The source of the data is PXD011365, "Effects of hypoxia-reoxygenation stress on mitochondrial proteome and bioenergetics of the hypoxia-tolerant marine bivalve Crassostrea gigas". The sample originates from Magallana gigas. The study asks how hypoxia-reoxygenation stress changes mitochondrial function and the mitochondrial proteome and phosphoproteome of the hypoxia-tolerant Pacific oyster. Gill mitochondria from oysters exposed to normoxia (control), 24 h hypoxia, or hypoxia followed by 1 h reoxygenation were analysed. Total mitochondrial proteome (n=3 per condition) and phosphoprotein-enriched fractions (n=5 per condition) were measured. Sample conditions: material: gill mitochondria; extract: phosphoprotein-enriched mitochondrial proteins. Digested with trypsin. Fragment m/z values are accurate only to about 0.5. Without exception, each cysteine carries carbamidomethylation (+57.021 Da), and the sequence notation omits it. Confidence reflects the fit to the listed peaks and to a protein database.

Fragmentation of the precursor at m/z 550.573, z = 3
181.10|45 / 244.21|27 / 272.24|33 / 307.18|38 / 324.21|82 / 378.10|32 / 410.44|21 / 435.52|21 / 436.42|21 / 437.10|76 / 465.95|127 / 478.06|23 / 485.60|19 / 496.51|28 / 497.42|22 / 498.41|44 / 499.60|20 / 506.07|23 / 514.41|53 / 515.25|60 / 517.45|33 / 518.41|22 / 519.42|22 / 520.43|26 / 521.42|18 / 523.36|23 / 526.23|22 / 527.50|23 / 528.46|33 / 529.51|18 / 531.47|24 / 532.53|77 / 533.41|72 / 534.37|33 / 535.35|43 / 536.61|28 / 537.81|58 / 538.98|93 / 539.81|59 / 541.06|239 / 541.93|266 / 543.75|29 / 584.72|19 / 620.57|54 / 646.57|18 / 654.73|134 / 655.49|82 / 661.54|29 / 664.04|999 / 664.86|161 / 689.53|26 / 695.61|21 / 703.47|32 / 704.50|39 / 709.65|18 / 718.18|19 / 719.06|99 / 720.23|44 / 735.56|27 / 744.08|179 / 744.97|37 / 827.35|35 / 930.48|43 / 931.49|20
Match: YCSATHPTDCNVPK
How sure: 99%
Lower-ranked matches: n/a
Matched intensity: 40%; Backbone bonds with an ion: 5 of 13; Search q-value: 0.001; Measured neutral mass: 1648.697 Da
Peak labels: y2 244.21, b2 324.21, y8++ 465.95, y11++ 620.57, b11++ or y12-H2O++ 654.73, y12++ 664.04, y13++ 744.08, y8 930.48, y8 13C 931.49